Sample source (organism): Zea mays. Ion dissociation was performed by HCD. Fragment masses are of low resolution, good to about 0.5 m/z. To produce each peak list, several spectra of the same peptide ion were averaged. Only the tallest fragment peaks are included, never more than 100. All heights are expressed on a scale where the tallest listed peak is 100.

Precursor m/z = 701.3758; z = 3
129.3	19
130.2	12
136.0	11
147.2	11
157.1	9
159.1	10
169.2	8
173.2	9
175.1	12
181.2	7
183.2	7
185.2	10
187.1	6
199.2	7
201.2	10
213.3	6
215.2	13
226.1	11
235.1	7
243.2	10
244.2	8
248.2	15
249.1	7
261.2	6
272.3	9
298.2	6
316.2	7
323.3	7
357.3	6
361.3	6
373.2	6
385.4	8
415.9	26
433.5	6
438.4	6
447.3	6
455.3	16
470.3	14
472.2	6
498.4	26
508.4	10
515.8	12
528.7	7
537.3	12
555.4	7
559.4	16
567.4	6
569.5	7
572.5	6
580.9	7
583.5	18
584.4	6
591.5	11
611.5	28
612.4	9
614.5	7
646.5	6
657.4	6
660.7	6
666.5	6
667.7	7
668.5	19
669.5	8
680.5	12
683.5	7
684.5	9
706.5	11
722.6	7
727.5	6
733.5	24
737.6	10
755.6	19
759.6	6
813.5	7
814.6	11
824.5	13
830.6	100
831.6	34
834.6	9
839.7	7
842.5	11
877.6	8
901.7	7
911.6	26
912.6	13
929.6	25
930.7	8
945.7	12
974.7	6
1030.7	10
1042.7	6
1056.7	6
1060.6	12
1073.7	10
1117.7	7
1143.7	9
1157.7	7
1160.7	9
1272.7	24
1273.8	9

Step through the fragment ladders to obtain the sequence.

Precursor (3+) at m/z 701.3758: neutral mass 2101.106 Da.

y series read C-terminus first; origin at water plus a proton (19.018):
y1 147.2: +128.2 = K/Q
y2 248.2: +101.0 = T
y3 361.3: +113.1 = L/I
y4 508.4: +147.1 = F
y6 733.5: +225.1 = a gap that could be K/Q + P
y7 830.6: +97.1 = P
y8 945.7: +115.1 = D
y9 1060.6: +114.9 = D
Difference between MH+ and the last y ion: 1041.5 = residues not identified by this step

Reading from the N-terminal end, the b series starts at a proton (1.007):
b2 272.3: +271.3 = a gap that could be D + R
b3 385.4: +113.1 = L/I
b4 498.4: +113.0 = L/I
b5 611.5: +113.1 = L/I
b6 668.5: +57.0 = G
b7 755.6: +87.1 = S
b8 842.5: +86.9 = S
b9 929.6: +87.1 = S
b10 1042.7: +113.1 = L/I
b11 1157.7: +115.0 = D
b12 1272.7: +115.0 = D

These steps get as far as [271.3 Da]LLLGSSSLDDP[225.1 Da]FLT(K/Q), leaving the gaps open. Any L could be I.

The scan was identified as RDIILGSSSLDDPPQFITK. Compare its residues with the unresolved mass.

271.3: RD, 271.128 by calculation
225.1: PQ, 225.111 by calculation
Whole peptide: calculated 2101.106 Da, measured 2101.106.

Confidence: 0.99
Fragment matches:
m/z 147.2: y1
m/z 248.2: y2
m/z 361.3: y3
m/z 181.2: y3^2
m/z 508.4: y4
m/z 733.5: y6
m/z 830.6: y7
m/z 415.9: y7^2
m/z 945.7: y8
m/z 1060.6: y9
m/z 272.3: b2
m/z 385.4: b3
m/z 498.4: b4
m/z 611.5: b5
m/z 668.5: b6
m/z 755.6: b7
m/z 842.5: b8
m/z 929.6: b9
m/z 1042.7: b10
m/z 1157.7: b11
m/z 1272.7: b12
m/z 824.5: b8-H2O
m/z 911.6: b9-H2O
m/z 357.3: a3
m/z 583.5: a5
m/z 727.5: a7
m/z 814.6: a8
m/z 129.3: a1 or y1-H2O
m/z 737.6: y14-H2O^2 or b7-H2O
m/z 612.4: b5+i
m/z 669.5: b6+i
m/z 831.6: y7+i
m/z 912.6: b9-H2O+i
m/z 930.7: b9+i
m/z 1273.8: b12+i